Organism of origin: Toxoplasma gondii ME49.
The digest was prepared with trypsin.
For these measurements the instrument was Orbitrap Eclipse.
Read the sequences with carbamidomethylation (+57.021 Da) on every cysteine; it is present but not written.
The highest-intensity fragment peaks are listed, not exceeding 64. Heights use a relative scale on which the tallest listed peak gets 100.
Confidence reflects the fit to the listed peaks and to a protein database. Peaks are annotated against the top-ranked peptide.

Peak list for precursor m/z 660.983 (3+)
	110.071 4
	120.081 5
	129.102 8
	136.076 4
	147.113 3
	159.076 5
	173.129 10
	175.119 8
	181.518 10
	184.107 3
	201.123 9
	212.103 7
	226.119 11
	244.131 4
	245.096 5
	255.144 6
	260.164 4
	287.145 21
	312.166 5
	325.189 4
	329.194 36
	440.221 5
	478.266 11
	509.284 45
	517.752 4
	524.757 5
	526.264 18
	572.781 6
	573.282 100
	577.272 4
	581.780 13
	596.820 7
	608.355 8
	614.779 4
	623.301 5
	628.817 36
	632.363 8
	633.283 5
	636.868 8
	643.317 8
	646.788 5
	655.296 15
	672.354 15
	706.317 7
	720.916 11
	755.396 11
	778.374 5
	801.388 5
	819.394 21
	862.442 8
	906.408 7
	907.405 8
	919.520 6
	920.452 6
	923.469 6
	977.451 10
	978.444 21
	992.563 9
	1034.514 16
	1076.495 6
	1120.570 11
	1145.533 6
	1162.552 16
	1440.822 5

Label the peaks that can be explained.
y1: 175.119
y3: 329.194
y5: 573.282
y5^2+: 287.145
y6: 672.354
b2: 212.103
b4: 440.221
b5: 577.272
b6: 706.317
b7: 819.394
b8: 920.452
b10^2+: 517.752
b11: 1162.552
b11^2+: 581.780
b12^2+: 655.296
y3-17: 312.166
y5-64: 509.284
y5-64^2+: 255.144
y6-64: 608.355
b7-18: 801.388
b11-17: 1145.533
b11-18^2+: 572.781
b12-17^2+: 646.788
a2: 184.107
internal TG: 159.076
internal PM[+15.9949]: 245.096
immonium H: 110.071

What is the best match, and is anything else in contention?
{"NPEVHELTGGQM[+15.9949]VPM[+15.9949]PGR": "almost certain"}